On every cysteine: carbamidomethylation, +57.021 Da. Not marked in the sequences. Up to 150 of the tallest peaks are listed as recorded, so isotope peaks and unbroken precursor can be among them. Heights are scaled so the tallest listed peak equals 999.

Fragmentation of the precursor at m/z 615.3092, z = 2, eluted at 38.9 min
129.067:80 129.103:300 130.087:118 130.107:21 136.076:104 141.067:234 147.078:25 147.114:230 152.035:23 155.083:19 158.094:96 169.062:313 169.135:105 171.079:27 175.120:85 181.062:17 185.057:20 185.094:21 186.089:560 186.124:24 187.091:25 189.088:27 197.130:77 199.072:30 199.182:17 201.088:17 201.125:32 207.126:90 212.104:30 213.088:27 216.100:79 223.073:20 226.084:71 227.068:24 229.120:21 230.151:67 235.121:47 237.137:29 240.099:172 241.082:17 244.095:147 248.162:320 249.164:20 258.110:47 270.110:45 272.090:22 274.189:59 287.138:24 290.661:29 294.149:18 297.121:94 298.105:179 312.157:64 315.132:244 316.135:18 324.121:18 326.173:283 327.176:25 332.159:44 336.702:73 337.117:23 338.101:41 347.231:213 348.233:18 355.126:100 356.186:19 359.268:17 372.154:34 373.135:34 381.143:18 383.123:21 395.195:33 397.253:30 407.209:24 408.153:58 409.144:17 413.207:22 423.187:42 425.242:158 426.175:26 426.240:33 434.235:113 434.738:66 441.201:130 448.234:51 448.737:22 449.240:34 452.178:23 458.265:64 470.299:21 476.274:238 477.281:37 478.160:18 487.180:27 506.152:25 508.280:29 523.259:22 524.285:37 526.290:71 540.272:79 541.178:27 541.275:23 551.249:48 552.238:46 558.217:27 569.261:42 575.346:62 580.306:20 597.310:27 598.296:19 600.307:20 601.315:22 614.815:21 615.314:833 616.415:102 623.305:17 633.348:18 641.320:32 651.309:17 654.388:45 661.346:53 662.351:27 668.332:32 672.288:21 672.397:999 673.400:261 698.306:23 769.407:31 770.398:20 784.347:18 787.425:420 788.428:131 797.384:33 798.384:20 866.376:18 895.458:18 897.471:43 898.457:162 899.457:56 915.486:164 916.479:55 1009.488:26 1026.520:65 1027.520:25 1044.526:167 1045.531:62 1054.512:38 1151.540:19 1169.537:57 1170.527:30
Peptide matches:
- ANEQDPVEVTK (99%)
Precursor mass error: +8.4 ppm | Intensity explained: 66% | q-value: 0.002 | Measured neutral mass: 1228.604 Da | Residues the ladder does not order: A1-N2
Labelled peaks:
* 147.11 = y1+
* 248.16 = y2+
* 347.23 = y3+
* 476.27 = y4+
* 575.35 = y5+
* 672.40 = y6+
* 336.70 = y6++
* 787.43 = y7+
* 915.49 = y8+
* 1044.53 = y9+
* 186.09 = b2+
* 315.13 = b3+
* 558.22 = b5+
* 129.10 = y1-H2O+
* 130.09 = y1-NH3+
* 230.15 = y2-H2O+
* 458.27 = y4-H2O+
* 654.39 = y6-H2O+
* 769.41 = y7-H2O+
* 770.40 = y7-NH3+
* 897.47 = y8-H2O+
* 898.46 = y8-NH3+
* 1026.52 = y9-H2O+
* 169.06 = b2-NH3+
* 297.12 = b3-H2O+
* 298.11 = b3-NH3+
* 158.09 = a2+
* 287.14 = a3+
* 169.14 = int(PV-CO)
* 185.09 = int(DP-CO)
* 197.13 = int(PV)
* 201.13 = int(VT)
* 213.09 = int(DP)
* 216.10 = int(NE-CO)
* 226.08 = int(NE-H2O)
* 229.12 = int(VE)
* 240.10 = int(EQ-H2O)
* 244.10 = int(NE)
* 258.11 = int(EQ)
* 312.16 = int(DPV)
* 326.17 = int(PVE)
* 355.13 = int(EQD-H2O)
* 372.15 = int(NEQ)
* 373.14 = int(EQD)
* 425.24 = int(PVEV)
* 441.20 = int(DPVE)
* 487.18 = int(NEQD)
* 526.29 = int(PVEVT)
* 130.11 = y1-H2O+ iso1
* 187.09 = b2+ iso1
* 249.16 = y2+ iso1
* 316.14 = b3+ iso1
* 327.18 = int(PVE) iso1
* 348.23 = y3+ iso1
* 477.28 = y4+ iso1
* 673.40 = y6+ iso1
* 788.43 = y7+ iso1
* 899.46 = y8-NH3+ iso1
* 1027.52 = y9-H2O+ iso1
* 1045.53 = y9+ iso1

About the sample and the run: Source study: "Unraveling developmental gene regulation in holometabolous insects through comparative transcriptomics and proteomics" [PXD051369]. The sample analysed here came from Bombyx mori. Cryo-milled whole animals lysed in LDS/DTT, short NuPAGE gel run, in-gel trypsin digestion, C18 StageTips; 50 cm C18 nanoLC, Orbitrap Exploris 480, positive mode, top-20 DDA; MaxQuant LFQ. Proteins were digested with trypsin. The instrument in this experiment was Orbitrap Exploris 480; ions were fragmented by HCD.